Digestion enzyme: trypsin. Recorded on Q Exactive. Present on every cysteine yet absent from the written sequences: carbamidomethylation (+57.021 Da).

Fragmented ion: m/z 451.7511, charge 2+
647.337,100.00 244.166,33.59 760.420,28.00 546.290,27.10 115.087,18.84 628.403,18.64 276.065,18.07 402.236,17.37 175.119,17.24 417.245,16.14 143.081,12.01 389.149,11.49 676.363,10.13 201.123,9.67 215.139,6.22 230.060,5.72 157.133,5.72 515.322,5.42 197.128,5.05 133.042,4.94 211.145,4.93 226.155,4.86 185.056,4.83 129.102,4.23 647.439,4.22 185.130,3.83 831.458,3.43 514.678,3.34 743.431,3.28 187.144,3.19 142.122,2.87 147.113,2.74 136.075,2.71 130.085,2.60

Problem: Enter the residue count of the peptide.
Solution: 8 amino acid residues.

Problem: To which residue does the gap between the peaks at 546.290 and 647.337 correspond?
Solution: Observed difference: 101.047. Matching residue: threonine (T). Residue mass: 101.048.

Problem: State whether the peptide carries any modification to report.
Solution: No, none to report.

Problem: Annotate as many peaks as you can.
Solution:
175.119,y1
417.245,y3
546.290,y4
647.337,y5
760.420,y6
831.458,y7
143.081,b2
115.087,a2
157.133,AI-CO internal
185.130,AI internal
187.144,IT-CO internal
197.128,IT-H2O internal
215.139,IT internal

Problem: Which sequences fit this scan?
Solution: AAITELER
Assignment confidence: 99%

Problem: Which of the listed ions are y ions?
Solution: y1, y3, y4, y5, y6 and y7.